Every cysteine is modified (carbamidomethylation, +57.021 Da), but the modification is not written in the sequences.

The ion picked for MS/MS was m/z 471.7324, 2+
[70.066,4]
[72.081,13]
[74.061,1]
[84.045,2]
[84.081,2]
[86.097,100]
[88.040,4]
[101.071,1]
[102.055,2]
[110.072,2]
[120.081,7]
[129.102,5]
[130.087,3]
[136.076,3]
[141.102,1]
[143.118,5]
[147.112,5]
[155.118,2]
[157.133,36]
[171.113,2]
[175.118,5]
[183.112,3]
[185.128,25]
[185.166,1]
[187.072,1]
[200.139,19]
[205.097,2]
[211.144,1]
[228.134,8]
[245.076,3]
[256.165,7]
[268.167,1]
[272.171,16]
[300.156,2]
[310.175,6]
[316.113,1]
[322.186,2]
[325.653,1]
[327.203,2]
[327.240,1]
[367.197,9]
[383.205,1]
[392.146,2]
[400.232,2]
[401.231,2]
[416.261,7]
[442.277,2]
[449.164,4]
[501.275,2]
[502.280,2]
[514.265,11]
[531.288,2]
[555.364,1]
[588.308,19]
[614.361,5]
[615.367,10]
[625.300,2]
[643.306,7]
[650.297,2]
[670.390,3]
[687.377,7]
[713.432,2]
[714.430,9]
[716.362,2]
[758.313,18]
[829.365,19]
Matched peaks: y1 at 147.112, y2 at 310.175, y3 at 367.197, y4 at 514.265, y5 at 643.306, y7 at 829.365, b2 at 185.128, b3 at 300.156, y1-H2O at 129.102, y1-NH3 at 130.087, y5-H2O at 625.300, a2 at 157.133, internal AD at 187.072, internal FG at 205.097, internal DE at 245.076, internal ADE at 316.113, internal DEF at 392.146, internal DEFG at 449.164, E-H2O immonium at 84.045, K-NH3 immonium at 84.081, L/I immonium at 86.097, D immonium at 88.040, E immonium at 102.055, F immonium at 120.081, Y immonium at 136.076
Interpretation: LADEFGYK
Reliability: near certain, 99%
Also possible: -
PTMs: none
Theoretical neutral mass: 941.4494 Da
Matched intensity: 57%
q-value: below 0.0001
Protein: Metallo-dependent hydrolase (RAM_43290, A0A9R0P6J5)
Location: 238-245
Organism: Amycolatopsis mediterranei
Neutral mass: 941.450 Da
Stretches of unproven order: none
Likely co-fragmented peptide: NLVLTPGAR/2 at m/z 470.78, with y1 at 175.118, b2 at 228.134, b3 at 327.203, y4 at 400.232, y5 at 501.275, y6 at 614.361, y7 at 713.432

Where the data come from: The sample analysed here came from Amycolatopsis mediterranei S699. Proteome profiling compares wild type Amycolatopsis mediterranei S699 with the mutant DCO#34, which produces 24-desmethylrifamycin B, at 42 h and 96 h of growth to study how rifamycin and its analog are made. A strain that does not produce the analog serves as negative control. Conditions of this sample: material: cells. Protein cleavage by trypsin. Spectra were acquired on Q Exactive.